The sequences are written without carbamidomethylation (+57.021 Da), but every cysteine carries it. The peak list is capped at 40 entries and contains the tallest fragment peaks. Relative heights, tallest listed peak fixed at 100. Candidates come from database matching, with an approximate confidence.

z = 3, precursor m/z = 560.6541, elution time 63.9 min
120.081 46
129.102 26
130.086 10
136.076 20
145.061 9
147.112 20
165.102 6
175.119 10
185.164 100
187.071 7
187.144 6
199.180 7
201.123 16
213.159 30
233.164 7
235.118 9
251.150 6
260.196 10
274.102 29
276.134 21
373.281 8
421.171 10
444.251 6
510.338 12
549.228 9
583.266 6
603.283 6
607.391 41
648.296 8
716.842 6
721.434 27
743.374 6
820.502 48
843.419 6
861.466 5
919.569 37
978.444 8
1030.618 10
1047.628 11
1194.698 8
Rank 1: VLSGEFQVVNPHLLK, probability 0.99
PTMs: none; Formula: C78H126N20O21; Calculated monoisotopic mass: 1678.9406 Da; Measured neutral mass: 1678.940 Da; Order taken from the database: V1-L2, S3-E5
Ions assigned:
120.081  imm. F
129.102  y1-H2O
130.086  y1-NH3
145.061  internal SG
147.112  y1
185.164  a2
187.071  internal GE
187.144  y3²⁺
201.123  internal LS
213.159  b2
235.118  internal PH
251.150  internal HL
260.196  y2
274.102  internal SGE
276.134  internal FQ
373.281  y3
421.171  internal SGEF
510.338  y4
607.391  y5
721.434  y6
743.374  b7-H2O
820.502  y7
843.419  b8-NH3
919.569  y8
1047.628  y9
1194.698  y10

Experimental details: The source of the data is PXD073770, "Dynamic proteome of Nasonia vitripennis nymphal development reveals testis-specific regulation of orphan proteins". This one is from Nasonia vitripennis. The protease used was trypsin. Measured on Q Exactive HF.